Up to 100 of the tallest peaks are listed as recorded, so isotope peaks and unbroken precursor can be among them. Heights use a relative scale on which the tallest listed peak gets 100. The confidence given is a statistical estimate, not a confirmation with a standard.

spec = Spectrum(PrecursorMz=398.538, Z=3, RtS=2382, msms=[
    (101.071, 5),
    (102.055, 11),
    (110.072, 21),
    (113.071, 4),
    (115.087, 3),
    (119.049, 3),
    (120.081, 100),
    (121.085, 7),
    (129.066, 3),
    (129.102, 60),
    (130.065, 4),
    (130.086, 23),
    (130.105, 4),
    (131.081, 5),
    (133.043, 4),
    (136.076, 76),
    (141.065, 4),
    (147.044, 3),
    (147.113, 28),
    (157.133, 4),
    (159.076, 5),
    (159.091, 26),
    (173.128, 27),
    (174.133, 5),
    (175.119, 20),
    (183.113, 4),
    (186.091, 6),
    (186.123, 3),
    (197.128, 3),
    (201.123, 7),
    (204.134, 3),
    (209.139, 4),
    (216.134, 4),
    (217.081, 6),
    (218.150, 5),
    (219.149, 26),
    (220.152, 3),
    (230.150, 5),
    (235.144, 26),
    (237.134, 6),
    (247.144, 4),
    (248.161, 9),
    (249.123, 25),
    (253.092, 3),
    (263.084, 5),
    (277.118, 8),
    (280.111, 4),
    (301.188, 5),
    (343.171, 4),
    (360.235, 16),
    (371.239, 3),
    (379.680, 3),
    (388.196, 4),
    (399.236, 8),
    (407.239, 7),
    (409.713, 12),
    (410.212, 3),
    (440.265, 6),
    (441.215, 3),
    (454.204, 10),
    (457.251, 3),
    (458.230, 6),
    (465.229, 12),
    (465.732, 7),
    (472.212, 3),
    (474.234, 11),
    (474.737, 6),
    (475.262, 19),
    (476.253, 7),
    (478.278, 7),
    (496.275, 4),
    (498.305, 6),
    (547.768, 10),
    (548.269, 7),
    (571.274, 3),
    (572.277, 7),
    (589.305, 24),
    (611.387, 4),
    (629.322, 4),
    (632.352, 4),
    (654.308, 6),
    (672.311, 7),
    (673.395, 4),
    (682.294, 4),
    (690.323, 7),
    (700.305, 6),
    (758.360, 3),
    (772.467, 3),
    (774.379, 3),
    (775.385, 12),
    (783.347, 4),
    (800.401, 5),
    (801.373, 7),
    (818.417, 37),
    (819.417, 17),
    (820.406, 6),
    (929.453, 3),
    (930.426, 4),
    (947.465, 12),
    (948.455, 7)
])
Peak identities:
  147.113 y1
  248.161 y2
  476.253 y4
  632.352 y5
  818.417 y7
  409.713 y7++
  947.465 y8
  474.234 y8++
  547.768 y9++
  247.144 b2
  129.102 y1-H2O
  130.086 y1-NH3
  230.150 y2-H2O
  800.401 y7-H2O
  929.453 y8-H2O
  930.426 y8-NH3
  465.229 y8-H2O++
  219.149 a2
  343.171 int(GER)
  472.212 int(EGER)
  102.055 immonium E
  120.081 immonium F
  121.085 immonium F iso1
  130.105 y1-H2O iso1
  220.152 a2 iso1
  410.212 y7++ iso1
  465.732 y8-H2O++ iso1
  474.737 y8++ iso1
  548.269 y9++ iso1
  819.417 y7 iso1
Suggested sequence: VFEGERPMTK
Reliability: 0.99
PTMs: none; Formula: C52H84N14O16S; Intensity explained: 43%; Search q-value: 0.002; Order taken from the database: G4-E5, P7-M8

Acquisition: Sample: Dreissena rostriformis bugensis. The sample: material: digestive gland. Digestion of the proteins employed trypsin. The instrument in this experiment was Q Exactive HF-X.